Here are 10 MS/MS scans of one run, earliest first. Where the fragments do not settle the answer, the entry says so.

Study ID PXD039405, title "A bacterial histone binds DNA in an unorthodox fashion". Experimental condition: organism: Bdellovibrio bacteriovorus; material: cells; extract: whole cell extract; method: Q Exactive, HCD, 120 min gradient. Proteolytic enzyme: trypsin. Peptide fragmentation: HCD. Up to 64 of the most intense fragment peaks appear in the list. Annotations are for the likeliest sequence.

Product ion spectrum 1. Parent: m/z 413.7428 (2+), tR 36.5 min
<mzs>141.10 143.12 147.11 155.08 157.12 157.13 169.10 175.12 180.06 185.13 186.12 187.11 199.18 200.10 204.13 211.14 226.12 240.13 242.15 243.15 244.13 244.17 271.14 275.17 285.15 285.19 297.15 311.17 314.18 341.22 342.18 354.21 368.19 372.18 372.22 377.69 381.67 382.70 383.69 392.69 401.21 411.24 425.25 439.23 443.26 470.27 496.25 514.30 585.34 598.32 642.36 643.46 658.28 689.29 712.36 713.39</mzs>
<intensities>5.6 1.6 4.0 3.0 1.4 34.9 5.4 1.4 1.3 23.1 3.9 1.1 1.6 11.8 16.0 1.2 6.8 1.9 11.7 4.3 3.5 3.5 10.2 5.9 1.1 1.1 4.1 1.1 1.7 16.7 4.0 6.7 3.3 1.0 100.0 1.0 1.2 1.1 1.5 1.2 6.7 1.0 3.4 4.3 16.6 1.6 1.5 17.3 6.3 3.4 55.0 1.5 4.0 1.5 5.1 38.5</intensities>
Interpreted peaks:
- 147.11: y1 +K
- 204.13: y2 +G
- 275.17: y3 +A
- 372.22: y4 +P
- 443.26: y5 +A
- 514.30: y6 +A
- 585.34: y7 +A
- 642.36: y8 +G
- 713.39: y9 +A
- 185.13: b2 +IA
- 242.15: b3 +G
- 186.12: y2-H2O
- 187.11: y2-NH3
- 354.21: y4-H2O
- 157.13: a2
- 141.10: int AP-CO
- 169.10: int AP
- 200.10: int AGA
- 226.12: int PAG
- 240.13: int AAP
- 271.14: int AGAA
- 297.15: int APAG
- 311.17: int AAAP
Top hit: IAGAAAPAGK
Certainty: 0.99
Next best: n/a
Formula: C36H63N11O11 | Precursor mass error: +0.2 ppm | Termini: one end was not made by the enzyme

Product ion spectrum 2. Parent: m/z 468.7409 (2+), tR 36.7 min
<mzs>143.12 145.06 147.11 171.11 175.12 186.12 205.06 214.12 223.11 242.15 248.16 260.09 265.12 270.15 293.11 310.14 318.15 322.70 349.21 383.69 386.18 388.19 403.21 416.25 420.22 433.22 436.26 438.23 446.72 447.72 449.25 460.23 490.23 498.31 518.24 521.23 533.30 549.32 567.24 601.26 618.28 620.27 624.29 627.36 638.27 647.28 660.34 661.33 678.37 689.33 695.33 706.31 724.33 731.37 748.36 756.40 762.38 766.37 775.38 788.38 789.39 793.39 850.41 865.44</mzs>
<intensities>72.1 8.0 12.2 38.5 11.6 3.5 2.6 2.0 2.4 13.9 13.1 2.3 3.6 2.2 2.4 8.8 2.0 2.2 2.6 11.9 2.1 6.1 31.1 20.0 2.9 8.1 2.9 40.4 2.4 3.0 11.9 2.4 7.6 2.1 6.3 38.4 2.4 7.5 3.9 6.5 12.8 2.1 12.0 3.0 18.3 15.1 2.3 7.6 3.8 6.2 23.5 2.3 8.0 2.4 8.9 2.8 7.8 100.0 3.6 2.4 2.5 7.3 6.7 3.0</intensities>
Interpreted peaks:
- 147.11: y1 +K
- 248.16: y2 +T
- 416.25: y4 +PA
- 624.29: y6 +AD(na)
- 695.33: y7 +A
- 766.37: y8 +A
- 383.69: y8++
- 865.44: y9 +V
- 433.22: y9++
- 171.11: b2 +AV
- 242.15: b3 +A
- 521.23: b6 +AAD(na)
- 618.28: b7 +P
- 689.33: b8 +A
- 748.36: y8-H2O
- 143.12: a2
- 661.33: a8
- 460.23: prec-NH3++
- 214.12: int AAA
- 270.15: int PAT
Top hit: AVAAADPATK with a sodium ion in place of a proton (+21.982 Da) (unlocalised)
Certainty: 0.90
Next best: n/a

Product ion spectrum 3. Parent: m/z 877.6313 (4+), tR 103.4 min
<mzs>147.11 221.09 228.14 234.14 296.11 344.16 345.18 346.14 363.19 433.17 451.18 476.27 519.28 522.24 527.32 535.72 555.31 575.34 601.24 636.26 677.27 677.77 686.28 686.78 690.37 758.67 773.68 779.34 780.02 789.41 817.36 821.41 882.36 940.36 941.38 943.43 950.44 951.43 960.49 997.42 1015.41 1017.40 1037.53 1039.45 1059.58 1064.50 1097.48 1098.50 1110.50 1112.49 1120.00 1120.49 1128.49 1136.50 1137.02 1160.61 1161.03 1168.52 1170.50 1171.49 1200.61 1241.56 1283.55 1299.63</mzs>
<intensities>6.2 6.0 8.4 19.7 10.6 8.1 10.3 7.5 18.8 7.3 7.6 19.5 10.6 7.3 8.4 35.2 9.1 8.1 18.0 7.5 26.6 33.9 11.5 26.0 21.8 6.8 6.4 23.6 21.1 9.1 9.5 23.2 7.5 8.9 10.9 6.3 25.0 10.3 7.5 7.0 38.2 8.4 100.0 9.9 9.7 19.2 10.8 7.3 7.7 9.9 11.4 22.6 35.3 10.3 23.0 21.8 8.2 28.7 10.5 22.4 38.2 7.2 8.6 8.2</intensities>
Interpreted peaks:
- 147.11: y1 +K
- 234.14: y2 +S
- 363.19: y3 +E
- 476.27: y4 +I
- 575.34: y5 +V
- 690.37: y6 +D
- 821.41: y7 +M
- 950.44: y8 +E
- 1097.48: y9 +M(ox)
- 1120.00: y20++
- 1168.52: y21++ +P
- 779.34: y21+++
- 817.36: y22+++ +N
- 221.09: b2 +YG
- 451.18: b4 +TE
- 1171.49: b11
- 345.18: y3-H2O
- 433.17: b4-H2O
- 940.36: b9-H2O
- 1039.45: b10-H2O
- 346.14: int MDV
Top hit: YGTEFSEGSVNPPASVKDDEGNEM(ox)EMDVIESK with an M+1 precursor
Certainty: 0.75
Next best: YGTEFSEGSVNPPASVKDDEGN(deam)EM(ox)EMDVIESK (prob. 0.05)
The extra dalton could be deamidation or an isotope peak.

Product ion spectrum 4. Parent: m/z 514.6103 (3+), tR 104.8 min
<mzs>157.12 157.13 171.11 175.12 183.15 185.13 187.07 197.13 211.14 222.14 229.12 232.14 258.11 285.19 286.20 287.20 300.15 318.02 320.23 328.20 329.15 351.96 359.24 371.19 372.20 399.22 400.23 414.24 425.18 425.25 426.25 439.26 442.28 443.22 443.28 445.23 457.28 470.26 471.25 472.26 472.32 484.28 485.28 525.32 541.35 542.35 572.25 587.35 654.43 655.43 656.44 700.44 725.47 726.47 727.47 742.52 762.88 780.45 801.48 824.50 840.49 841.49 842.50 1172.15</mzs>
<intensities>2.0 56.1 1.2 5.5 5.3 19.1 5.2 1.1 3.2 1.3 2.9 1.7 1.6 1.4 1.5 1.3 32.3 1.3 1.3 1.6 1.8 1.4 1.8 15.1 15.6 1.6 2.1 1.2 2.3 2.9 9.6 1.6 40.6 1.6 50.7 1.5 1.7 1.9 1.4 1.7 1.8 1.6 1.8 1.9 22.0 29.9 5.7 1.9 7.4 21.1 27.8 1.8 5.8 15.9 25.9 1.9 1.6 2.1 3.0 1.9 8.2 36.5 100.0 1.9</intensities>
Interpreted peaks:
- 175.12: y1 +R
- 359.24: y3 +IA
- 472.32: y4 +I
- 700.44: y6 +DL
- 801.48: y7 +T
- 425.18: b4
- 572.25: b5 +F
Top hit: HTDAFPATDLIIAR with an M+1 precursor
Certainty: 0.65
Next best: n/a

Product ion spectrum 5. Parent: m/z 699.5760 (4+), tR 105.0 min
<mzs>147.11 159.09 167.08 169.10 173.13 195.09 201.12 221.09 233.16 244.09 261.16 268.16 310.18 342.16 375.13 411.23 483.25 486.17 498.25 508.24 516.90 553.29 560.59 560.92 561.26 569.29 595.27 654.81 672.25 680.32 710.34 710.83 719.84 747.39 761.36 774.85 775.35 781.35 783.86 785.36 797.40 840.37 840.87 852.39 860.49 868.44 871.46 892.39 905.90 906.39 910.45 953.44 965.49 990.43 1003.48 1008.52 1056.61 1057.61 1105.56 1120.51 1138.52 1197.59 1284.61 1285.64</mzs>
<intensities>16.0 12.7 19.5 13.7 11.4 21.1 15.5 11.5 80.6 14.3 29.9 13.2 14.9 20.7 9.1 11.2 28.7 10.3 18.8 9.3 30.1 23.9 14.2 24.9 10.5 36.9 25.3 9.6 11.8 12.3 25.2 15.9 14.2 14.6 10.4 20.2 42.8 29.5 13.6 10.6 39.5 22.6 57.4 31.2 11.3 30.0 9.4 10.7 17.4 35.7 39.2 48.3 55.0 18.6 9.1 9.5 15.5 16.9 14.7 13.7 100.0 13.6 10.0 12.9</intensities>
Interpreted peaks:
- 147.11: y1 +K
- 310.18: y2 +Y
- 411.23: y3 +T
- 498.25: y4 +S
- 569.29: y5 +A
- 797.40: y7 +VE
- 868.44: y8 +A
- 965.49: y9 +P
- 483.25: y9++
- 1003.48: y17++
- 375.13: b3 +QMD
- 783.86: b12++
- 680.32: y6-H2O
- 672.25: b5-NH3
- 710.83: b11-NH3++
- 774.85: b12-H2O++
- 775.35: b12-NH3++
- 840.37: b13-H2O++
- 840.87: b13-NH3++
- 905.90: b14-H2O++
- 906.39: b14-NH3++
- 990.43: b16-NH3++
- 169.10: int PA
- 244.09: int DQ
- 268.16: int PAV
- 159.09: immonium W
Top hit: QMDQWVELNRHEMMPAVEASTYK with an M+2 precursor
Certainty: 0.99
Next best: n/a
Formula: C120H185N33O38S3

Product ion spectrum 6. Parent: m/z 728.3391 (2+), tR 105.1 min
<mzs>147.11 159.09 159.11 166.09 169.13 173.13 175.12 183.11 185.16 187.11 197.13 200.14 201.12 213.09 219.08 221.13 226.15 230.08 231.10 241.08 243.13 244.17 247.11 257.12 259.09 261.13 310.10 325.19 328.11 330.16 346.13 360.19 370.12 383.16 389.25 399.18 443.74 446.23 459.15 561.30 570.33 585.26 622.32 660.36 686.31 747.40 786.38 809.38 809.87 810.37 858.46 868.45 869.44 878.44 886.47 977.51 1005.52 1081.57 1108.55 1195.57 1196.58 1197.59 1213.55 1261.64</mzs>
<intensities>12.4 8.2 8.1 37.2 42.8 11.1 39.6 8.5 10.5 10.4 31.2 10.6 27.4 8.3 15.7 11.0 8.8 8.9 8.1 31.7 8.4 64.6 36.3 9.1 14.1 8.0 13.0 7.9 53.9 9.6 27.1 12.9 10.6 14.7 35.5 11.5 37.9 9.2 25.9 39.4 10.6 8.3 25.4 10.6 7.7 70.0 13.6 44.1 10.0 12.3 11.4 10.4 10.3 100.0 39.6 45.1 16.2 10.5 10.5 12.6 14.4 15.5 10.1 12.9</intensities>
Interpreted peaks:
- 175.12: y1 +R
- 389.25: y3 +TL
- 561.30: y5 +GD
- 660.36: y6 +V
- 747.40: y7 +S
- 878.44: y8 +M
- 977.51: y9 +V
- 1108.55: y10 +M
- 1195.57: y11 +S
- 259.09: b2 +EE
- 346.13: b3 +S
- 241.08: b2-H2O
- 328.11: b3-H2O
- 459.15: b4-H2O
- 231.10: a2
- 330.16: int DTL
- 1196.58: y11 iso1
- 1197.59: y11 iso2
Top hit: EESMVMSVGDTLR with an M+2 precursor
Certainty: 0.99
Next best: n/a
Formula: C58H100N16O23S2

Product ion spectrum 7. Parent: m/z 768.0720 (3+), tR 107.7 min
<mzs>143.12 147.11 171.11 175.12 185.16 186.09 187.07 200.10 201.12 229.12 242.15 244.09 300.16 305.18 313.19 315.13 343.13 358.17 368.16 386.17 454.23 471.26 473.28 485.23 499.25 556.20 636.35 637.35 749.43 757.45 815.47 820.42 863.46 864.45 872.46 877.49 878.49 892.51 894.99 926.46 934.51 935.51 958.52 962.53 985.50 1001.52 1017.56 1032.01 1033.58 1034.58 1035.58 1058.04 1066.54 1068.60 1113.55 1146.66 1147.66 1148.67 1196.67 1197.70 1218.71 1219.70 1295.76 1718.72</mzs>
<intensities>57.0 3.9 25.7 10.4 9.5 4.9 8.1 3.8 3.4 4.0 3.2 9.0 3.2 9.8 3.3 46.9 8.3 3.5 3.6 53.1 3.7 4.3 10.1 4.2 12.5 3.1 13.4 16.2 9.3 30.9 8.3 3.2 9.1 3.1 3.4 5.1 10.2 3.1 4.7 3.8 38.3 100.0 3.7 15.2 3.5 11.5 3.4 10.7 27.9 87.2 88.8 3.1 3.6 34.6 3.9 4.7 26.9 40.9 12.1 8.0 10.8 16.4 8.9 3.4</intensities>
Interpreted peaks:
- 147.11: y1 +K
- 305.18: y3 +SA
- 757.45: y7
- 872.46: y8 +D
- 1068.60: y10 +PV
- 1196.67: y11 +K
- 1295.76: y12 +V
- 1001.52: y19++
- 171.11: b2 +GI
- 300.16: b3 +E
- 201.12: y2-NH3
- 143.12: a2
Top hit: GIESGANDYVVKPVDPELLSAK with an M+1 precursor
Certainty: 0.90
Next best: n/a
Formula: C102H165N25O35

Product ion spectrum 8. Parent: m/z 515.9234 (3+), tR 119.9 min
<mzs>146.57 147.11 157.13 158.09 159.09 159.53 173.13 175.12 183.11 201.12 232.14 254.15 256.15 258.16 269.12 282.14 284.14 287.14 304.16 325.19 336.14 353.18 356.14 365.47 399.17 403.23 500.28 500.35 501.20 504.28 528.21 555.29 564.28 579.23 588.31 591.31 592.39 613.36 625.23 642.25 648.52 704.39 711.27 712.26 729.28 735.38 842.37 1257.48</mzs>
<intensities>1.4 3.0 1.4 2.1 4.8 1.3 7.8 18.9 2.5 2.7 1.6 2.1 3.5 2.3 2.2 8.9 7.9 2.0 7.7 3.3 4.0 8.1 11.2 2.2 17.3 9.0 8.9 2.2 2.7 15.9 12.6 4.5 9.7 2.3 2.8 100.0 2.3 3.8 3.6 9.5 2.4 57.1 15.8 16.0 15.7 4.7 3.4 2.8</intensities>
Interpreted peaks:
- 175.12: y1 +R
- 304.16: y2 +E
- 403.23: y3 +V
- 504.28: y4 +T
- 591.31: y5 +S
- 704.39: y6 +I
- 284.14: b2 +PW
- 399.17: b3 +D
- 528.21: b4 +E
- 642.25: b5 +N
- 729.28: b6 +S
- 842.37: b7 +L
- 158.09: y1-NH3
- 287.14: y2-NH3
- 625.23: b5-NH3
- 711.27: b6-H2O
- 256.15: a2
- 173.13: int SL-CO
- 183.11: int SL-H2O
- 201.12: int SL
- 159.09: immonium W
Top hit: PWDENSLISTVER
Certainty: 0.99
Next best: n/a
Formula: C67H104N18O24 | Precursor mass error: +0.8 ppm

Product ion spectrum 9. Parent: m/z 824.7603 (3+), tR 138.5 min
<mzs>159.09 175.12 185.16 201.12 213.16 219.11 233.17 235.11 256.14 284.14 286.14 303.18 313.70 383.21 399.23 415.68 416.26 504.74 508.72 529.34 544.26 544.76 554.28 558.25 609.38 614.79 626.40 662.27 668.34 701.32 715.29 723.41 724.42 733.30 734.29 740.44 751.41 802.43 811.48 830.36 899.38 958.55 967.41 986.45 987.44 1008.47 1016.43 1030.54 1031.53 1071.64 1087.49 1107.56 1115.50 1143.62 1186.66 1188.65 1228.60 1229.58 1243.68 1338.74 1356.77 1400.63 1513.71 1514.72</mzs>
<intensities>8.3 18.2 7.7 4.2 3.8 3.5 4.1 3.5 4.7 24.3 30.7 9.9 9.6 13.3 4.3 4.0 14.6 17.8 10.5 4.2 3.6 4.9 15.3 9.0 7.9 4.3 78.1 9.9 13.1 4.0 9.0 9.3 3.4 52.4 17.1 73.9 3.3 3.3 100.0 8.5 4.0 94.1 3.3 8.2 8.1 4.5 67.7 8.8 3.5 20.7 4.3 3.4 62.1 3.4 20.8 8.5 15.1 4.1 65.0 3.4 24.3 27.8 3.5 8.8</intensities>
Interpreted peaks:
- 175.12: y1 +R
- 303.18: y2 +Q
- 416.26: y3 +L
- 529.34: y4 +L
- 626.40: y5 +P
- 313.70: y5++
- 740.44: y6 +N
- 811.48: y7 +A
- 958.55: y8 +F
- 1071.64: y9 +L
- 1186.66: y10 +D
- 1243.68: y11 +G
- 1356.77: y12 +L
- 662.27: b6
- 733.30: b7 +A
- 830.36: b8 +P
- 415.68: b8++
- 1016.43: b9 +W
- 508.72: b9++
- 1115.50: b10 +V
- 558.25: b10++
- 1228.60: b11 +L
- 614.79: b11++
- 1400.63: b13 +GD
- 1513.71: b14 +L
- 399.23: y3-NH3
- 723.41: y6-NH3
- 1338.74: y12-H2O
- 715.29: b7-H2O
- 185.16: int VL-CO
- 213.16: int VL
- 219.11: int FA
- 256.14: int PW-CO
- 284.14: int PW
- 286.14: int LGD
- 383.21: int PWV
- 668.34: int PWVLGD
- 159.09: immonium W
- 1514.72: b14 iso1
Top hit: KDESSDAPWVLGDLFANPLLQR with an M+1 precursor
Certainty: 0.99
Next best: n/a
Formula: C111H171N29O35

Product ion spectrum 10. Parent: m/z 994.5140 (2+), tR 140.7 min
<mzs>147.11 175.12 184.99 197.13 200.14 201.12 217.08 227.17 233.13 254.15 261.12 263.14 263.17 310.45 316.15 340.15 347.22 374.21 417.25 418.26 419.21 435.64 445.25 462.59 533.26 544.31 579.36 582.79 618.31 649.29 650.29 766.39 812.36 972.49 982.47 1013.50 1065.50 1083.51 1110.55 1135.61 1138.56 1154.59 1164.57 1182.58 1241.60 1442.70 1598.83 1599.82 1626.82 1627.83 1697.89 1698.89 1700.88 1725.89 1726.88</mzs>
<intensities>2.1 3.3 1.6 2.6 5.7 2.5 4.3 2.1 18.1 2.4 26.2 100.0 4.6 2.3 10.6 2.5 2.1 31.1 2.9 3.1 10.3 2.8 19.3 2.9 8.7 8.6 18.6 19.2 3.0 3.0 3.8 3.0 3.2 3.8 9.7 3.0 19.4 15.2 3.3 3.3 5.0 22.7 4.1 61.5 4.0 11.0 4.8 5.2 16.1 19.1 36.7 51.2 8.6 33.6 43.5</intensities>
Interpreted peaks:
- 263.14: y2 +PF
- 419.21: b3 +RFD
- 812.36: b6 +TEY
- 982.47: b8 +GL
- 1083.51: b9 +T
- 1182.58: b10 +V
- 1442.70: b12 +PY
- 1626.82: b14 +LA
- 1725.89: b15 +V
- 1065.50: b9-H2O
- 533.26: b9-H2O++
- 1164.57: b10-H2O
- 582.79: b10-H2O++
- 1154.59: a10
- 1598.83: a14
- 1697.89: a15
- 197.13: int VP
- 201.12: int TV
- 217.08: int DT
- 233.13: int PY-CO
- 261.12: int PY
- 374.21: int PYL
- 445.25: int PYLA
- 544.31: int PYLAV
- 1599.82: a14 iso1
- 1627.83: b14 iso1
- 1698.89: a15 iso1
- 1726.88: b15 iso1
Top hit: RFDTEYGLTVPYLAVPF
Certainty: 0.99
Next best: n/a
Formula: C96H138N20O26 | Precursor mass error: +2.2 ppm | Termini: one end was not made by the enzyme